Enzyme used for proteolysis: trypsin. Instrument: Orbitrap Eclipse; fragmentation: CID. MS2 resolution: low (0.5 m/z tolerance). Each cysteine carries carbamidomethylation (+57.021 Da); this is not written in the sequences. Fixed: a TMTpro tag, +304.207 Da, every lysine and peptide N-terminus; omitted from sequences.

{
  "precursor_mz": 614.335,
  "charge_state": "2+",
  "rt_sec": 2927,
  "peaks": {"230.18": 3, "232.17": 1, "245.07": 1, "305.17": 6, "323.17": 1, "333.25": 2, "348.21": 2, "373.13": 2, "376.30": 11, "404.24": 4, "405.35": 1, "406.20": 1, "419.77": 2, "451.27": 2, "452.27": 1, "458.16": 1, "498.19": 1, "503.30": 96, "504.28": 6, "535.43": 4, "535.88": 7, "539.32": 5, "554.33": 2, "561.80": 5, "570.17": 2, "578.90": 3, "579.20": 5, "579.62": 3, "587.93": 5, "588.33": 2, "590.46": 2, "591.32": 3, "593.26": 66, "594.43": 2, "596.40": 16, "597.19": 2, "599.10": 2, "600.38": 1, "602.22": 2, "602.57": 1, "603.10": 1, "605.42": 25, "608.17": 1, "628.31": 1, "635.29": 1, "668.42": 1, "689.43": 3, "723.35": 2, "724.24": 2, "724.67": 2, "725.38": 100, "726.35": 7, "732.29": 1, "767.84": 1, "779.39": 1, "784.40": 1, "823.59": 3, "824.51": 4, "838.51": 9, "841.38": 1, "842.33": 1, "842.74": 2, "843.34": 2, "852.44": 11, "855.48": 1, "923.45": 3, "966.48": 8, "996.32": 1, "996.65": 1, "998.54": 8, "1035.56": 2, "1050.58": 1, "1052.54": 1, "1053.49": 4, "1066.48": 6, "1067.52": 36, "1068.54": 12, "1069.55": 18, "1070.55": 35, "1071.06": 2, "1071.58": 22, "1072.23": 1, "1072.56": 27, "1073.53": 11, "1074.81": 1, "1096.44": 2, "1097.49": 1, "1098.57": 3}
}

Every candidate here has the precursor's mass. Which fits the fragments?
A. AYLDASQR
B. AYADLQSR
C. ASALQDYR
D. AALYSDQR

Answer B: AYADLQSR. Number of matched b and y ions: 7 for A, 9 for B, 3 for C and 5 for D.

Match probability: 99%
Explained peaks:
503.30 y4
689.43 y6
852.44 y7
376.30 b1
539.32 b2
725.38 b4
838.51 b5
966.48 b6
1053.49 b7
348.21 a1
605.42 p-H2O^2+
504.28 y4 isotope
726.35 b4 isotope